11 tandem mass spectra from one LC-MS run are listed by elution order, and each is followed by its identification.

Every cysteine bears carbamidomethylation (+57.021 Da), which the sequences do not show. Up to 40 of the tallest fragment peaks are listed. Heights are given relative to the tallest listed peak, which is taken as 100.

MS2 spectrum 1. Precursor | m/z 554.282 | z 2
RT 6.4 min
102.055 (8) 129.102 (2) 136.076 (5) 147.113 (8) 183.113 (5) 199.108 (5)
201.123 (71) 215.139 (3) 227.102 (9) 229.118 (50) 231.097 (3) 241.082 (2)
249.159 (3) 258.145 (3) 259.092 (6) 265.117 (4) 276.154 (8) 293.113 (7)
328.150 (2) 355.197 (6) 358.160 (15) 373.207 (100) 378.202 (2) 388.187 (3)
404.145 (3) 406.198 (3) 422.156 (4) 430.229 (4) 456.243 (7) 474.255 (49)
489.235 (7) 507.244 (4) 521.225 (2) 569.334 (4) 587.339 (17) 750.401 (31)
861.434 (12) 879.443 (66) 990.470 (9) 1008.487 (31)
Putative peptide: VEEYITPEK
Conf.: 0.99
Fragment ions:
y1: 147.113
y2: 276.154
y3: 373.207
y4: 474.255
y5: 587.339
y6: 750.401
y7: 879.443
y8: 1008.487
b2: 229.118
b3: 358.160
b4: 521.225
y1-H2O: 129.102
y2-H2O: 258.145
y3-H2O: 355.197
y4-H2O: 456.243
y7-H2O: 861.434
y8-H2O: 990.470
a2: 201.123
int TP: 199.108
int IT: 215.139
int PE: 227.102
int EE-CO: 231.097
int EE-H2O: 241.082
int EE: 259.092
int EY-CO: 265.117
int EY: 293.113
int TPE: 328.150
int YIT: 378.202
int EYI-H2O: 388.187
int EEY-H2O: 404.145
int EYI: 406.198
int EEY: 422.156
int EYIT: 507.244
imm E: 102.055
imm Y: 136.076

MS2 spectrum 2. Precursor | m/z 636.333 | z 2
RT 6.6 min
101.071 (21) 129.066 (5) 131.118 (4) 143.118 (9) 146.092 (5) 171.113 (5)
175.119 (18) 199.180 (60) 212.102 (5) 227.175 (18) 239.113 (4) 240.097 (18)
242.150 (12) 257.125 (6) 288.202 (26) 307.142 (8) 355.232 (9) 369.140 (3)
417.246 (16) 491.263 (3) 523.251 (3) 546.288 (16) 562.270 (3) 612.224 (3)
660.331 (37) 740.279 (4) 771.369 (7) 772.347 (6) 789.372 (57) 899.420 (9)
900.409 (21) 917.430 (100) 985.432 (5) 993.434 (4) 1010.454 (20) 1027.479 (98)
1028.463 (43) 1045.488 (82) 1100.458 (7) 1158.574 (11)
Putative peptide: LLQQENEELR
Conf.: 0.99
Fragment ions:
y1: 175.119
y2: 288.202
y3: 417.246
y4: 546.288
y5: 660.331
y6: 789.372
y7: 917.430
y8: 1045.488
y8++: 523.251
y9: 1158.574
b2: 227.175
b3: 355.232
y6-H2O: 771.369
y6-NH3: 772.347
y7-H2O: 899.420
y7-NH3: 900.409
y8-H2O: 1027.479
y8-NH3: 1028.463
a2: 199.180
int LQ: 242.150
int QQ: 257.125
imm Q: 101.071

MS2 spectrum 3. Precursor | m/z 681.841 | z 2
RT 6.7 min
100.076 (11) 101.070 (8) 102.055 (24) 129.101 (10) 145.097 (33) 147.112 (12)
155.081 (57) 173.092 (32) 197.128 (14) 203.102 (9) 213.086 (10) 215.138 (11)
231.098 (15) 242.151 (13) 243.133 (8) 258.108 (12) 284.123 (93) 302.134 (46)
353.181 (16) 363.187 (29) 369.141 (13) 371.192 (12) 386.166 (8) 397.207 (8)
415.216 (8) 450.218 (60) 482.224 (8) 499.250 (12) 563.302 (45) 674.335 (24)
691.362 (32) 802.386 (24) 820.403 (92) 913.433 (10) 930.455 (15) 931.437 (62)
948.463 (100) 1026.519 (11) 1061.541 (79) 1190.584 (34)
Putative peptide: ATELQEQLSSEK
Conf.: 0.99
Fragment ions:
y1: 147.112
y3: 363.187
y4: 450.218
y5: 563.302
y6: 691.362
y7: 820.403
y8: 948.463
y9: 1061.541
y10: 1190.584
b2: 173.092
b3: 302.134
b4: 415.216
y1-H2O: 129.101
y6-NH3: 674.335
y7-H2O: 802.386
y8-H2O: 930.455
y8-NH3: 931.437
b2-H2O: 155.081
b3-H2O: 284.123
b4-H2O: 397.207
a2: 145.097
int TE-CO: 203.102
int TE-H2O: 213.086
int EL-CO: 215.138
int TE: 231.098
int LQ: 242.151
int EL: 243.133
int QE: 258.108
int ELQ-H2O: 353.181
int ELQ: 371.192
int QEQ: 386.166
int LQEQ: 499.250
imm Q: 101.070
imm E: 102.055

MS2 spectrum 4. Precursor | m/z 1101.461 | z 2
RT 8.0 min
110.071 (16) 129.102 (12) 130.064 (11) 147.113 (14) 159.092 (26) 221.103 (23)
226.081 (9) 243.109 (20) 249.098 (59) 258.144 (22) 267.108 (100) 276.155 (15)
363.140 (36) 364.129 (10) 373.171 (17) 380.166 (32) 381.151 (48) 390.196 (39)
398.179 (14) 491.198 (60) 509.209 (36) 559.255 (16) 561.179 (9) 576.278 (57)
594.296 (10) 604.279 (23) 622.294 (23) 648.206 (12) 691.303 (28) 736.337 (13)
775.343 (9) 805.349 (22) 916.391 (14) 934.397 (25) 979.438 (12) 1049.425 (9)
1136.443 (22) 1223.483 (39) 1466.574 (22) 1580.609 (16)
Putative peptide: EHNQLNGWSSDENDWNEK
Conf.: 0.99
Fragment ions:
y1: 147.113
y2: 276.155
y3: 390.196
y4: 576.278
y5: 691.303
y6: 805.349
y7: 934.397
y8: 1049.425
y9: 1136.443
y10: 1223.483
y12: 1466.574
y13: 1580.609
b2: 267.108
b3: 381.151
b4: 509.209
b5: 622.294
b6: 736.337
b8: 979.438
y1-H2O: 129.102
y2-H2O: 258.144
y3-NH3: 373.171
y4-NH3: 559.255
b2-H2O: 249.098
b3-H2O: 363.140
b3-NH3: 364.129
b4-H2O: 491.198
b5-H2O: 604.279
b7-H2O: 775.343
a5: 594.296
int NQ: 243.109
int HNQ: 380.166
imm H: 110.071
imm W: 159.092

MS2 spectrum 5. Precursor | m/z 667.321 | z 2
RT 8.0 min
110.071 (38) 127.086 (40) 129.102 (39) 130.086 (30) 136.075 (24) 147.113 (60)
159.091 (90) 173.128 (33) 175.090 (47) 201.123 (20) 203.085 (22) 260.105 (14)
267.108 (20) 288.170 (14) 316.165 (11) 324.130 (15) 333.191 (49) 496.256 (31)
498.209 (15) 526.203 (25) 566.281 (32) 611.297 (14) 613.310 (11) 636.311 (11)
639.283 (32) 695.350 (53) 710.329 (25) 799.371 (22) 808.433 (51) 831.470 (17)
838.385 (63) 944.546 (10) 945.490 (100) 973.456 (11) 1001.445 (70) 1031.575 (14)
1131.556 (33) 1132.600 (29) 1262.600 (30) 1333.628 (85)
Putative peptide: AMGEHLAQYWK
Conf.: 0.99
Fragment ions:
y1: 147.113
y2: 333.191
y3: 496.256
y5: 695.350
y6: 808.433
y7: 945.490
y9: 1131.556
y9++: 566.281
y10: 1262.600
b2: 203.085
b3: 260.105
b5: 526.203
b7: 710.329
b8: 838.385
b9: 1001.445
y1-H2O: 129.102
y1-NH3: 130.086
y2-NH3: 316.165
a2: 175.090
a5: 498.209
a9: 973.456
parent: 1333.628
int EH: 267.108
int GEH: 324.130
imm H: 110.071
imm Y: 136.075
imm W: 159.091

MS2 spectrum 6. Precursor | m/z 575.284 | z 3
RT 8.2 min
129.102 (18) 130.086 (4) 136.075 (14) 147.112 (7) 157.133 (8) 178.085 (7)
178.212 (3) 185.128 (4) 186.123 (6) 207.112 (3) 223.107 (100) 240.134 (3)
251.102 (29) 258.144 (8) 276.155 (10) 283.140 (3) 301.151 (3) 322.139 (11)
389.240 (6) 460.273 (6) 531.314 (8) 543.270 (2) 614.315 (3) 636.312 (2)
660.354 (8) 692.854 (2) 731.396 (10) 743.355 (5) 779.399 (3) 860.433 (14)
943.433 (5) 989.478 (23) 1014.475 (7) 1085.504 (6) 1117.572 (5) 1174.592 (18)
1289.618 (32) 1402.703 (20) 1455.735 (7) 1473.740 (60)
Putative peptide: SYALDGKEEAEAALEK
Conf.: 0.99
Fragment ions:
y1: 147.112
y2: 276.155
y3: 389.240
y4: 460.273
y5: 531.314
y6: 660.354
y7: 731.396
y8: 860.433
y9: 989.478
y10: 1117.572
y11: 1174.592
y12: 1289.618
y13: 1402.703
y14: 1473.740
b2: 251.102
b3: 322.139
y1-H2O: 129.102
y1-NH3: 130.086
y2-H2O: 258.144
y12-H2O++: 636.312
y13-H2O++: 692.854
y14-H2O: 1455.735
a2: 223.107
int AL-CO: 157.133
int AL: 185.128
int GK: 186.123
int DGK: 301.151
imm Y: 136.075

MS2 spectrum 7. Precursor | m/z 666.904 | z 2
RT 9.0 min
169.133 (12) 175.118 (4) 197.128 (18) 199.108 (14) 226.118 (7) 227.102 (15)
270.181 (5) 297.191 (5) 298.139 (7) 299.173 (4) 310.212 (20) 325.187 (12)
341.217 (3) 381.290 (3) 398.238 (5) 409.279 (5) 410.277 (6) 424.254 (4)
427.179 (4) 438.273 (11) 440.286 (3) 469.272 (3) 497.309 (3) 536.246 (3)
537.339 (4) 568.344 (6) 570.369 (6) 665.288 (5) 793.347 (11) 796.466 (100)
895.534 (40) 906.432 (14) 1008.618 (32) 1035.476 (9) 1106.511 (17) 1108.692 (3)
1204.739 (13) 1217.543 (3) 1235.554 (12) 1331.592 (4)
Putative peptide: GAPVIVPELGKPR
Conf.: 0.99
Fragment ions:
y1: 175.118
y5: 570.369
y7: 796.466
y8: 895.534
y9: 1008.618
y11: 1204.739
b3: 226.118
b4: 325.187
b5: 438.273
b6: 537.339
a4: 297.191
a5: 410.277
int PV-CO: 169.133
int PV: 197.128
int PE-CO: 199.108
int PE: 227.102
int PVI: 310.212
int PVIV: 409.279

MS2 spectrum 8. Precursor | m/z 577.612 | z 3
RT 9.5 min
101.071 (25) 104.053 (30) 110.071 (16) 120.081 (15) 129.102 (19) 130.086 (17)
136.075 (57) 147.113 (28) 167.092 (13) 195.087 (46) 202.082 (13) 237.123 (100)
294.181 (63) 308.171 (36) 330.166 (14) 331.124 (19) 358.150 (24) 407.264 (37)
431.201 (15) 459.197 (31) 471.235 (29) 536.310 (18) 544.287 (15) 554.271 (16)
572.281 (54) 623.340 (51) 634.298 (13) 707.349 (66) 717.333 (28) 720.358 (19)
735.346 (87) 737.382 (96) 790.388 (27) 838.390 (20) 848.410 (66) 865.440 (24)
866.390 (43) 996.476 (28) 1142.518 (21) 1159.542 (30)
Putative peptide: TYGHLYMQNSELFK
Conf.: 0.99
Fragment ions:
y1: 147.113
y2: 294.181
y3: 407.264
y4: 536.310
y5: 623.340
y6: 737.382
y7: 865.440
y8: 996.476
y9: 1159.542
b4: 459.197
b5: 572.281
b6: 735.346
b7: 866.390
y1-H2O: 129.102
y1-NH3: 130.086
y6-NH3: 720.358
y7-NH3: 848.410
y9-NH3: 1142.518
b5-H2O: 554.271
b6-H2O: 717.333
a2: 237.123
a4: 431.201
a5: 544.287
a6: 707.349
a7: 838.390
int GH-CO: 167.092
int GH: 195.087
int NS: 202.082
int GHL: 308.171
int SEL: 330.166
int NSE: 331.124
int YGH: 358.150
int YGHL: 471.235
imm Q: 101.071
imm M: 104.053
imm H: 110.071
imm F: 120.081
imm Y: 136.075

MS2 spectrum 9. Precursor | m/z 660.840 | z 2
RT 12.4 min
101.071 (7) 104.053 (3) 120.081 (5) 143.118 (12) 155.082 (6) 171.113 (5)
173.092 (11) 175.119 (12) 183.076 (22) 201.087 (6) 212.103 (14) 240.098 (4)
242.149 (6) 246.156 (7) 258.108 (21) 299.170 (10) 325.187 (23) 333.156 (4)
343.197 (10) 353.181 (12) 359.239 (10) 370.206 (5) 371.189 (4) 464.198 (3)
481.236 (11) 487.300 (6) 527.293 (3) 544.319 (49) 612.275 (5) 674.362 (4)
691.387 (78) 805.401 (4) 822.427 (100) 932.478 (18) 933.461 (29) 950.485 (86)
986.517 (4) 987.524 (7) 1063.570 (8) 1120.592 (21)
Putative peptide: EAGLQMFGQLAR
Conf.: 0.99
Fragment ions:
y1: 175.119
y2: 246.156
y3: 359.239
y4: 487.300
y5: 544.319
y6: 691.387
y7: 822.427
y8: 950.485
y9: 1063.570
y10: 1120.592
b2: 201.087
b3: 258.108
b4: 371.189
y5-NH3: 527.293
y6-NH3: 674.362
y7-NH3: 805.401
y8-NH3: 933.461
b2-H2O: 183.076
b3-H2O: 240.098
b4-H2O: 353.181
b5-H2O: 481.236
b6-H2O: 612.275
a2: 173.092
a4: 343.197
int GL-CO: 143.118
int GL: 171.113
int LQ: 242.149
int GLQ: 299.170
int FGQ: 333.156
int AGLQ: 370.206
int QMFG: 464.198
imm Q: 101.071
imm M: 104.053
imm F: 120.081

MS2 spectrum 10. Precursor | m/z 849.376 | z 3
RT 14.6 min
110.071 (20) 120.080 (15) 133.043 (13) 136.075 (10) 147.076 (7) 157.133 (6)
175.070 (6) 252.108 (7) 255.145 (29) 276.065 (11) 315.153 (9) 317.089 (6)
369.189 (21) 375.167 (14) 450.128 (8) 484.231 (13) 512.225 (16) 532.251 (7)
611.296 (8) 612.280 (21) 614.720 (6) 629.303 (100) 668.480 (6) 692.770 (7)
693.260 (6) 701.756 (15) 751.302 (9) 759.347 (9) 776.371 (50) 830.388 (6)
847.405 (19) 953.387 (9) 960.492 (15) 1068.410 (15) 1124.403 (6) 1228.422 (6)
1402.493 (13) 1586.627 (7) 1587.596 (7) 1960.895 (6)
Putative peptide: SSCDAMATHYYDLALAFPYNHV
Conf.: 0.99
Fragment ions:
y2: 255.145
y3: 369.189
y4: 532.251
y5: 629.303
y5++: 315.153
y6: 776.371
y7: 847.405
y8: 960.492
b2: 175.070
b4: 450.128
b10: 1124.403
b12: 1402.493
b12++: 701.756
b14: 1586.627
y5-NH3: 612.280
y6-NH3: 759.347
y7-NH3: 830.388
b3-H2O: 317.089
a2: 147.076
int NH: 252.108
int CD: 276.065
int PYN: 375.167
int PYNH: 512.225
imm H: 110.071
imm F: 120.080
imm C(cam): 133.043
imm Y: 136.075

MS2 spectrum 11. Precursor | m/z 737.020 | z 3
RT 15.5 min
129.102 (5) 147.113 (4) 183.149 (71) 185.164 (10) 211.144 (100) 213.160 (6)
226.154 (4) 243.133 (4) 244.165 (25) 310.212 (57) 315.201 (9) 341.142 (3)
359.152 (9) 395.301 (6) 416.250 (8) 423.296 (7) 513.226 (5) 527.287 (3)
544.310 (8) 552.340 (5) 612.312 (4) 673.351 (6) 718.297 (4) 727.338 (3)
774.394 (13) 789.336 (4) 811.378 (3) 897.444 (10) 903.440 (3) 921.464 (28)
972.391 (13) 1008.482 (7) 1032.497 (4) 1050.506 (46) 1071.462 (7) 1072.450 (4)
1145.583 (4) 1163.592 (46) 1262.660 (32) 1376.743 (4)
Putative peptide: KYDFDSSEVLQGLDFFGNK
Conf.: 0.90
Fragment ions:
y1: 147.113
y5: 612.312
y6: 727.338
y8: 897.444
b8: 972.391
b9: 1071.462
y1-H2O: 129.102
y9-NH3: 1008.482

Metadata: Cell lysate digested and fractionated offline (about 48 fractions); fractions analysed by LC-MS/MS on an Orbitrap Fusion Lumos, processed with MaxQuant. Proteins were subjected to digestion with trypsin. The data come from Orbitrap Fusion Lumos.